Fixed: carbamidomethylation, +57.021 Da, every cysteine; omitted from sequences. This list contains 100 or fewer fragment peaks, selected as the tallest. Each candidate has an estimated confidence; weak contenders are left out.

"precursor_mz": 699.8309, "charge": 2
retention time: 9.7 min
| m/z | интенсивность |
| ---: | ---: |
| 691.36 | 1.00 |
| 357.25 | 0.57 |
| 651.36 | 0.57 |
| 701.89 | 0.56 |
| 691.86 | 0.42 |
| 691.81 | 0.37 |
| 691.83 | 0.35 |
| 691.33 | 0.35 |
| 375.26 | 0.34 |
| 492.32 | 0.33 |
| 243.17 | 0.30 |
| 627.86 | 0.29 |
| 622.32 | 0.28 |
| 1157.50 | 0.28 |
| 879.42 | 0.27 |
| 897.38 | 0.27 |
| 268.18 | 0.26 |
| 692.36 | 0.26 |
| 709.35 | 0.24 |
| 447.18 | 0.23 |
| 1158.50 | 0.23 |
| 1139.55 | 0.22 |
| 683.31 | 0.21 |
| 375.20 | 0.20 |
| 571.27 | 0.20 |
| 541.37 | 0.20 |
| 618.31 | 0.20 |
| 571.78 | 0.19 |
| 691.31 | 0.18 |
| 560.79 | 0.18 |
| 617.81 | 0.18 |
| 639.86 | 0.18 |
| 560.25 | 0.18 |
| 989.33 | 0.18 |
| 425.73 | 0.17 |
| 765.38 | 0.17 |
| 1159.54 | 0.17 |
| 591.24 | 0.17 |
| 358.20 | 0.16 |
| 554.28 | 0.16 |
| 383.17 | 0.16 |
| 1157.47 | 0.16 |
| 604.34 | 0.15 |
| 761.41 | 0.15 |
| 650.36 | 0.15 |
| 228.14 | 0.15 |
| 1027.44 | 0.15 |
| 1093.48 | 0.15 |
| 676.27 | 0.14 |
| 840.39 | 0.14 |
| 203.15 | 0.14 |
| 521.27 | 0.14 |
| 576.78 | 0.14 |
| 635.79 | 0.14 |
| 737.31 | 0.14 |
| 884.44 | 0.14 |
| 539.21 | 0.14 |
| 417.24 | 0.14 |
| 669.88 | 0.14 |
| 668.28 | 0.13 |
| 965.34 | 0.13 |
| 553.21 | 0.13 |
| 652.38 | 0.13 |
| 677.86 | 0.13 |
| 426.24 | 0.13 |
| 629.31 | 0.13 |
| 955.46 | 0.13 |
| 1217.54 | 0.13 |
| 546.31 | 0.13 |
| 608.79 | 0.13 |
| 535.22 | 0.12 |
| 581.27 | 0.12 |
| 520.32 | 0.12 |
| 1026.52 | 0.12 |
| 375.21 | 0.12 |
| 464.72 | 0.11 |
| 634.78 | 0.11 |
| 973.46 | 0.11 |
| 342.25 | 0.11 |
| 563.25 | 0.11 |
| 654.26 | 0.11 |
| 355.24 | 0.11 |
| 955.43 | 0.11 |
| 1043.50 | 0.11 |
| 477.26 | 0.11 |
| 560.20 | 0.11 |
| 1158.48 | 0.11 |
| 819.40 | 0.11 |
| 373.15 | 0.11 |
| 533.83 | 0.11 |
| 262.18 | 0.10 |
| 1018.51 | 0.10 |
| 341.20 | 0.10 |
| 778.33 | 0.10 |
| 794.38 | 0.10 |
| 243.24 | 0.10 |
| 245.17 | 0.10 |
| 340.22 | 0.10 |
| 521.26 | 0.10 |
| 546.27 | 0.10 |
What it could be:
1) KIDYNCTEIDK 0.99
Modified residues: only the fixed ones
Calculated mass: 1397.6497 Da
Bonds covered: 7 of 10
Taxon: Saccharomyces cerevisiae
Precursor neutral mass: 1397.647 Da
Peaks accounted for: 245.17 y2-NH3, 262.18 y2, 340.22 b3-NH3, 357.25 b3, 375.26 y3, 492.32 a4, 520.32 b4, 691.33 parent-H2O^2, 691.81 parent-NH3^2, 765.38 y6, 794.38 b6, 879.42 y7, 1157.50 y9, 1158.48 y9 M+1

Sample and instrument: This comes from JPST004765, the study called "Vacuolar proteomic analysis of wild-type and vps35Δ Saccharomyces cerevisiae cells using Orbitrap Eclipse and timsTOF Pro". The biological material was derived from Saccharomyces cerevisiae. Vacuoles isolated from stationary-phase yeast cells; label-free LC-MS/MS acquired on Orbitrap Eclipse and timsTOF Pro for cross-validation. The sample: strain: BY4741; material: isolated vacuoles; genotype: vps35 deletion; time: stationary phase. Digestion: trypsin. Expect fragment mass errors of up to 0.5 m/z.